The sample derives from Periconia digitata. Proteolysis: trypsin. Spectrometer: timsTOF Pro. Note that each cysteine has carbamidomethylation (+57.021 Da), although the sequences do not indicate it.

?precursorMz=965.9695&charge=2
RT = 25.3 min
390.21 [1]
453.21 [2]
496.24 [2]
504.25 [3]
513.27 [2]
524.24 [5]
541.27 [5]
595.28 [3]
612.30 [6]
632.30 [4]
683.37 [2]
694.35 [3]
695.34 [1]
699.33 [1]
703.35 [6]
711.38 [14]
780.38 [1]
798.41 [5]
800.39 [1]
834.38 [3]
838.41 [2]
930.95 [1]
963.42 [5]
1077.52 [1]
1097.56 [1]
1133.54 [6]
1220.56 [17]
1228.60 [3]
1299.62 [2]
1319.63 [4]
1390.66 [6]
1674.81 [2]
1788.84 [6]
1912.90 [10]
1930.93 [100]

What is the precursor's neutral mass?
Mass (neutral) 1929.924 Da, computed as (m/z − 1.00728) × 2.

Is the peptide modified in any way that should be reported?
None.

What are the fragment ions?
390.21 = y3 +SQR; 504.25 = y4 +N; 632.30 = y5 +Q; 703.35 = y6 +A; 834.38 = y7 +M; 963.42 = y8 +E; 1133.54 = y10 +GL; 1220.56 = y11 +S; 1319.63 = y12 +V; 1390.66 = y13 +A; 1674.81 = y17; 1788.84 = y18 +N; 541.27 = b7; 612.30 = b8 +A; 711.38 = b9 +V; 798.41 = b10 +S; 1097.56 = b13 +GLE; 1228.60 = b14 +M; 1299.62 = b15 +A; 524.24 = b7-17; 595.28 = b8-17; 694.35 = b9-17; 780.38 = b10-18; 838.41 = b11-17; 1930.93 = p

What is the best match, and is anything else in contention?
AANAGGVAVSGLEMAQNSQR (near certain, 99%)

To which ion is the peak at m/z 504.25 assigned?
For m/z 504.25, the assignment is y4: the last 4 residues (NSQR), charge 1+.

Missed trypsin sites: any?
Missed sites: 0.